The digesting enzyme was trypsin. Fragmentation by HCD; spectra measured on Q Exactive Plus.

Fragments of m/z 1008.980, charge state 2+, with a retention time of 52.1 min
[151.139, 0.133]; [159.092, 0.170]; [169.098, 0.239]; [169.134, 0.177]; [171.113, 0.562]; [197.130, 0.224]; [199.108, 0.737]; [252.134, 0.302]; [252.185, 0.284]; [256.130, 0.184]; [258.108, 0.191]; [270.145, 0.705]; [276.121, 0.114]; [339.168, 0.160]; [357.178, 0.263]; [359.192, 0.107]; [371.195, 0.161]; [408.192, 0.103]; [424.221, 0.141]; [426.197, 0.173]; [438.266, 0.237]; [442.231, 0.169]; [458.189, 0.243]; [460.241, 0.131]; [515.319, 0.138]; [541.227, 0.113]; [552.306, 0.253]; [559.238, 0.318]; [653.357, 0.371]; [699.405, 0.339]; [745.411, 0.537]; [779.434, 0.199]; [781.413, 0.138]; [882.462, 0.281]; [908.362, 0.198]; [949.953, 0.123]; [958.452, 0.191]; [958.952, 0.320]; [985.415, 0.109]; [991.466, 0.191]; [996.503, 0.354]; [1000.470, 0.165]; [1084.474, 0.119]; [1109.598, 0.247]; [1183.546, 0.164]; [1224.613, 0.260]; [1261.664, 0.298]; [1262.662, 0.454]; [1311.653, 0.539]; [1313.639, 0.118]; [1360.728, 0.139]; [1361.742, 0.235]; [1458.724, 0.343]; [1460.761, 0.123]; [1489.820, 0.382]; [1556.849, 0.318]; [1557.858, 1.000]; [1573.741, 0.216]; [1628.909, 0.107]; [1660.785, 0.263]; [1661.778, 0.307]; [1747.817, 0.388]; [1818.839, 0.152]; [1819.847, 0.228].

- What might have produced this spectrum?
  {"TPASSDFSDLNTQTNWTK(+4.03)": "99%"}

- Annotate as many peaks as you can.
  151.139 -> y1+; 252.185 -> y2+; 438.266 -> y3+; 552.306 -> y4+; 653.357 -> y5+; 781.413 -> y6+; 882.462 -> y7+; 996.503 -> y8+; 1109.598 -> y9+; 1224.613 -> y10+; 1311.653 -> y11+; 1458.724 -> y12+; 1573.741 -> y13+; 1660.785 -> y14+; 1747.817 -> y15+; 1818.839 -> y16+; 958.452 -> y17++; 199.108 -> b2+; 270.145 -> b3+; 357.178 -> b4+; 559.238 -> b6+; 908.362 -> b9+; 949.953 -> y17-NH3++; 252.134 -> b3-H2O+; 339.168 -> b4-H2O+; 426.197 -> b5-H2O+; 541.227 -> b6-H2O+; 171.113 -> a2+; 1000.470 -> parent-NH3++; 169.098 -> internal PA; 256.130 -> internal PAS; 458.189 -> internal PASSD; 159.092 -> imm(W); 958.952 -> y17++ 13C; 1661.778 -> y14+ 13C; 1819.847 -> y16+ 13C

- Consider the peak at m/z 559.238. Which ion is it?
  m/z 559.238 is assigned as b6+, that is, the first 6 residues (TPASSD), charge 1+.

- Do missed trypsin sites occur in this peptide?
  It has none.

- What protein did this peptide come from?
  NHS-like protein 1 (NHSL1, Q5SYE7), residues 180 to 197.

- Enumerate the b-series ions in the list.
  b2, b3, b4, b6 and b9.